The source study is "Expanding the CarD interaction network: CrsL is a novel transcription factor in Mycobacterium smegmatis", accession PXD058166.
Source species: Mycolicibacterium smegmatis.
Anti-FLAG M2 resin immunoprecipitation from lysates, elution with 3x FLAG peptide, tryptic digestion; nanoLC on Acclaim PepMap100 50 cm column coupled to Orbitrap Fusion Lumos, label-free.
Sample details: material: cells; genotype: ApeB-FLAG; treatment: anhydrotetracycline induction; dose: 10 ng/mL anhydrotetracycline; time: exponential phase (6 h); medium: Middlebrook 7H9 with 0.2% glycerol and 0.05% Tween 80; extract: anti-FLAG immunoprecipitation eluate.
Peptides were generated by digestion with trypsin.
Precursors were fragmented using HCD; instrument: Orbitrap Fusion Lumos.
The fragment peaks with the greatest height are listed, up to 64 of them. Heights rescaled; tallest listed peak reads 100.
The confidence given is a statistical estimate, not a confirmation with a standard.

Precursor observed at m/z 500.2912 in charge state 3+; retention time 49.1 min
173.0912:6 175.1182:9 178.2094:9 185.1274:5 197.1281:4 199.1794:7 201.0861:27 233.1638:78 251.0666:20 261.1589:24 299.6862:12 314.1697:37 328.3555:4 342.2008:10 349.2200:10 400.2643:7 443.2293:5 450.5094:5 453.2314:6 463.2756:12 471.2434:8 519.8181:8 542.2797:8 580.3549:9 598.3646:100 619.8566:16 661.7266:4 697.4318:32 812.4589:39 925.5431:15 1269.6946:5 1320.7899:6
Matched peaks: y1 +R = 175.1182 | y3 +PK = 400.2643 | y5 +PT = 598.3646 | y5²⁺ = 299.6862 | y6 +V = 697.4318 | y6²⁺ = 349.2200 | y7 +D = 812.4589 | y8 +L = 925.5431 | y8²⁺ = 463.2756 | y9²⁺ +L = 519.8181 | y11²⁺ +AE = 619.8566 | b2 +FL = 261.1589 | y5-H2O = 580.3549 | b4-H2O = 443.2293 | a2 = 233.1638 | int(AE-CO) = 173.0912 | int(LA) = 185.1274 | int(VP) = 197.1281 | int(AE) = 201.0861 | int(LAE) = 314.1697 | int(LLD) = 342.2008 | int(ELLD) = 471.2434
Ranked matches:
1. FLAELLDVPTPKR - 99%
Formula: C70H115N17O19; Theoretical neutral mass: 1497.8555 Da; Error: -2.5 ppm; Intensity explained: 87%; Backbone bonds with an ion: 8 of 12; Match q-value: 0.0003; Protein match: UvrABC system protein A (uvrA, A0QYW4); Protein positions: 945-957; Organism: Mycolicibacterium smegmatis; Stretches of unproven order: F1-L2, A3-E4, P9-T10, P11-K12